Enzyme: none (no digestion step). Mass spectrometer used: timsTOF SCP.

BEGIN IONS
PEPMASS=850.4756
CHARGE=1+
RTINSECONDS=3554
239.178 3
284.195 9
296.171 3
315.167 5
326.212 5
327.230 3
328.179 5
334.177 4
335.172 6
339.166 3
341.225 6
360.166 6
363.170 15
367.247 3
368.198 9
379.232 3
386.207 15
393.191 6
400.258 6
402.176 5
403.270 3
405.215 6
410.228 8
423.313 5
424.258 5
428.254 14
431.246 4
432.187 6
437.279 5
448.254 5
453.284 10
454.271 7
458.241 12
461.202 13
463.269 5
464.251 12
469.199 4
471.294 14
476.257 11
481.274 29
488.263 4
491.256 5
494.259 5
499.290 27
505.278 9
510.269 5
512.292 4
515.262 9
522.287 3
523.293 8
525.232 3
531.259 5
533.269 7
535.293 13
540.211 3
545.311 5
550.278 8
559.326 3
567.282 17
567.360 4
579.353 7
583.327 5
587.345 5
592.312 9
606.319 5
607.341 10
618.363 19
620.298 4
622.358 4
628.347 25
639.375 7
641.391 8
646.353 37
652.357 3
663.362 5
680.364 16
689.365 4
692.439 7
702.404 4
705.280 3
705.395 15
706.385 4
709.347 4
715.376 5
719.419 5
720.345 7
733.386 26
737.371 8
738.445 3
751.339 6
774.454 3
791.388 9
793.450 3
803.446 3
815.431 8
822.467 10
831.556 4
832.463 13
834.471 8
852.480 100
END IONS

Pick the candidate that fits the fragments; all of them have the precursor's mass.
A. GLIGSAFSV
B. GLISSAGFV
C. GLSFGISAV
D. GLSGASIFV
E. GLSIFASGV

A
In terms of matched b and y ions, the counts are 10 for A, 5 for B, 4 for C, 5 for D and 3 for E.

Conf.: 0.99
Interpreted peaks:
m/z 284.20: b(3)
m/z 334.18: y(3)-H2O
m/z 341.23: b(4)
m/z 363.17: GSAF internal
m/z 400.26: a(5)
m/z 405.22: y(4)-H2O
m/z 410.23: b(5)-H2O
m/z 428.25: b(5)
m/z 471.29: a(6)
m/z 481.27: b(6)-H2O
m/z 499.29: b(6)
m/z 510.27: y(5)
m/z 567.28: y(6)
m/z 618.36: a(7)
m/z 628.35: b(7)-H2O
m/z 646.35: b(7)
m/z 680.36: y(7)
m/z 705.40: a(8)
m/z 715.38: b(8)-H2O
m/z 733.39: b(8)
m/z 793.45: y(8)
m/z 832.46: parent-H2O